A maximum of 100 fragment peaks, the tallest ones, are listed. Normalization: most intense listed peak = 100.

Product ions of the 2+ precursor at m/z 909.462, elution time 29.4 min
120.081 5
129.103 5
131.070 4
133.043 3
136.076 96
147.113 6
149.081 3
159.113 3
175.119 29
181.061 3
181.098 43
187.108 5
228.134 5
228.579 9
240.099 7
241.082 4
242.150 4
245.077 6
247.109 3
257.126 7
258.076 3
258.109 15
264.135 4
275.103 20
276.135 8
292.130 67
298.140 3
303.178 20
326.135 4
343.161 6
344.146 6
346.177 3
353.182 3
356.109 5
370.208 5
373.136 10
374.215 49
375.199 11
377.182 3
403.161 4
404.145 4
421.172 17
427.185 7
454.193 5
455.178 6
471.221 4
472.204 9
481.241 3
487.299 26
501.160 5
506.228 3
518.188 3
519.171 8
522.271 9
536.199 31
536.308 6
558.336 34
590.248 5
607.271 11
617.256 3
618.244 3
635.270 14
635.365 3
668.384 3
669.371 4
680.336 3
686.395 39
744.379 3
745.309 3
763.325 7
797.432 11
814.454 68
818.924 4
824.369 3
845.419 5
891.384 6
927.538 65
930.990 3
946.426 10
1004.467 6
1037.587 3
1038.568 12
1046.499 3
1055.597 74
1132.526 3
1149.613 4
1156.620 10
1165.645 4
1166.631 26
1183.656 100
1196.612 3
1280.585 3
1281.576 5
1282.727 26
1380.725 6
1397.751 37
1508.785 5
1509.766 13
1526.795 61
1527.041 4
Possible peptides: {"YQEDVQQLQQALAQR": "high, 99%"}
Calculated mass: 1816.9068 Da
Bond coverage: 13 of 14
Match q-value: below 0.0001
Protein: Centrosome-associated protein CEP250 (CEP250, Q9BV73)
Neutral mass: 1816.909 Da
Order taken from the database: Y1-Q2
Assigned peaks: {"Imm-Y": 136.076, "y_1": 175.119, "internal VQ": 228.134, "internal QE-18": 240.099, "internal QL": 242.150, "internal ED": 245.077, "internal QQ": 257.126, "internal QE": 258.109, "a_2": 264.135, "b_2-17": 275.103, "b_2": 292.130, "y_2": 303.178, "internal EDV-18": 326.135, "internal DVQ": 343.161, "internal EDV": 344.146, "internal QQL": 370.208, "internal QED": 373.136, "y_3": 374.215, "b_3-18": 403.161, "b_3-17": 404.145, "b_3": 421.172, "internal DVQQ": 471.221, "internal QEDV": 472.204, "y_4": 487.299, "b_4-18": 518.188, "b_4-17": 519.171, "b_4": 536.199, "y_5": 558.336, "a_5": 607.271, "b_5-18": 617.256, "b_5-17": 618.244, "b_5": 635.270, "y_6-17": 669.371, "y_6": 686.395, "b_6-18": 745.309, "b_6": 763.325, "y_7-17": 797.432, "y_7": 814.454, "y_14-18^2": 818.924, "b_7": 891.384, "y_8": 927.538, "b_8": 1004.467, "y_9-17": 1038.568, "y_9": 1055.597, "b_9": 1132.526, "y_10-17": 1166.631, "y_10": 1183.656, "y_11": 1282.727, "y_12-17": 1380.725, "y_12": 1397.751, "y_13-18": 1508.785, "y_13-17": 1509.766, "y_13": 1526.795}

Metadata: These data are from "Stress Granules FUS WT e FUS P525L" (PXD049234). The sample derives from Homo sapiens. The sample: material: stress granule immunoprecipitate; genotype: FUS P525L; treatment: anti-GFP pull-down (GFP-G3BP1); stress: sodium arsenite 0.5 mM. Protease: trypsin. Run on Orbitrap Exploris 480, fragmented with HCD.